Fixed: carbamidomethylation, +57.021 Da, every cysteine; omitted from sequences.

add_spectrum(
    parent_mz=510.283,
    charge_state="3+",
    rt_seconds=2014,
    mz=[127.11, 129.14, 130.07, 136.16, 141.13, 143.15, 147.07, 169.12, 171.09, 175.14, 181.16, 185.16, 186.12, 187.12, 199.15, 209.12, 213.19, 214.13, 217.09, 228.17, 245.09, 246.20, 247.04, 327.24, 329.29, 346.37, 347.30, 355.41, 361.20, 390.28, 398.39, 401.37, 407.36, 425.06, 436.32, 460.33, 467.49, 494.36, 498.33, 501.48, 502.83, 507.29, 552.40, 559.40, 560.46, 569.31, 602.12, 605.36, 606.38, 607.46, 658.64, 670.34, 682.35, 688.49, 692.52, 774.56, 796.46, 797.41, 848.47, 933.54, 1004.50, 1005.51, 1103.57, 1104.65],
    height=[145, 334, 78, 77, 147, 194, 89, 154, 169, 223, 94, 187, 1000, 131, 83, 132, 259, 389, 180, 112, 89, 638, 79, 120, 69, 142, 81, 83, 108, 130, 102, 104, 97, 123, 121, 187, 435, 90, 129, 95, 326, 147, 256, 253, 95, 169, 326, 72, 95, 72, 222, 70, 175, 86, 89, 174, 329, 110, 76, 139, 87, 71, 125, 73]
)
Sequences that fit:
1. NVIVVAHNLAHDAR: very high, 99%
Modified residues: none | Monoisotopic mass: 1527.8270 Da | Share of listed intensity explained: 54% | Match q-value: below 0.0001 | Precursor neutral mass: 1527.827 Da | Order taken from the database: N1-V2
Ion assignments:
175.14 y1
246.20 y2
361.20 y3
181.16 y3^2
498.33 y4
569.31 y5
682.35 y6
796.46 y7
933.54 y8
467.49 y8^2
1004.50 y9
502.83 y9^2
1103.57 y10
552.40 y10^2
602.12 y11^2
658.64 y12^2
214.13 b2
327.24 b3
228.17 y2-H2O
186.12 a2
507.29 b10-H2O^2 or b5-H2O
797.41 y7 M+1
1005.51 y9 M+1
1104.65 y10 M+1

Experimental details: The sample originates from Mycolicibacterium smegmatis. The sample: material: whole cells; medium: Middlebrook 7H9; time: mid-exponential phase (OD600 0.8); genotype: wild type. Digestion of the proteins employed trypsin. Source instrument: Orbitrap Fusion. Fragment tolerance: 0.5 m/z.